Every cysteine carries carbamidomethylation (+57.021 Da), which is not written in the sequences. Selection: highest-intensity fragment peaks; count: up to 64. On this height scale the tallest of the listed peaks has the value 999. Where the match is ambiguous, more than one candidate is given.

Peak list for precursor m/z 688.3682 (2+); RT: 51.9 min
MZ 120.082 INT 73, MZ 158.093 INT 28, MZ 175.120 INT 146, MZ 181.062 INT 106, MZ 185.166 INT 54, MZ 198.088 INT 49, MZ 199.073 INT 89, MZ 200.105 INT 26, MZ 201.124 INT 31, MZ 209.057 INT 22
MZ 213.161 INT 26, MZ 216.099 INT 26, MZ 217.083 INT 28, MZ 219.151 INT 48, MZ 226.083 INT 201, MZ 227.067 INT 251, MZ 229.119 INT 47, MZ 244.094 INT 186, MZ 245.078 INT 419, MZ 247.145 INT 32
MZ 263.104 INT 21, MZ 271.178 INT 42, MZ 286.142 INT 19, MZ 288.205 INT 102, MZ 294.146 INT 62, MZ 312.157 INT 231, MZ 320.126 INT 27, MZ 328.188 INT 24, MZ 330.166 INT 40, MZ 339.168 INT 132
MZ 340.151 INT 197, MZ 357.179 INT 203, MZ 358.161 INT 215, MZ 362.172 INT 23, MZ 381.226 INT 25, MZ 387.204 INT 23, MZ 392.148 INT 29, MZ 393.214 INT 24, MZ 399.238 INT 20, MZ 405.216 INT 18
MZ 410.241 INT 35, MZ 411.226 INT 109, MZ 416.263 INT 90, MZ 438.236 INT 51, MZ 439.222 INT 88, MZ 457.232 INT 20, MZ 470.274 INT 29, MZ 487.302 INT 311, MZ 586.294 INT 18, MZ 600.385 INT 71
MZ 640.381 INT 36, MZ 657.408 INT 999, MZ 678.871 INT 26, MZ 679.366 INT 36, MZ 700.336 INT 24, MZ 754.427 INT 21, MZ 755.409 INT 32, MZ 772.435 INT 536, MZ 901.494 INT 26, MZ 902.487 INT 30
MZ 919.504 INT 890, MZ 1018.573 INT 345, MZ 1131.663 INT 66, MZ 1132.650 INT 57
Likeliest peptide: QDIVFDGIAQIR at M+1 [0.50]; Q(+0.98)DIVFDGIAQIR [0.35]
Either deamidation, or the instrument picked a heavier isotope.
Taxon: Homo sapiens
Observed mass: 1374.722 Da (M+1 peak)
Peak annotations under the best match: 120.082 immonium F; 158.093 y1-NH3; 175.120 y1; 185.166 int IV-CO; 200.105 int AQ; 201.124 int DI-CO; 213.161 int IV; 216.099 a2; 219.151 int VF-CO; 226.083 b2-H2O; 227.067 b2-NH3; 229.119 int DI; 244.094 b2; 247.145 int VF; 263.104 int FD; 271.178 y2-NH3; 286.142 int DGI; 288.205 y2; 320.126 int FDG; 328.188 int DIV; 339.168 b3-H2O; 340.151 b3-NH3; 357.179 b3; 362.172 int VFD; 399.238 y3-NH3; 416.263 y3; 438.236 b4-H2O; 439.222 b4-NH3; 470.274 y4-NH3; 487.302 y4; 586.294 b5-NH3; 600.385 y5; 640.381 y6-NH3; 657.408 y6; 678.871 precursor-H2O++; 679.366 precursor-NH3++; 700.336 b6-H2O; 754.427 y7-H2O; 755.409 y7-NH3; 772.435 y7; 901.494 y8-H2O; 919.504 y8; 1018.573 y9; 1131.663 y10

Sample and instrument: The sample is from Homo sapiens. Protein digestion was performed with trypsin. Method used for fragmentation: HCD.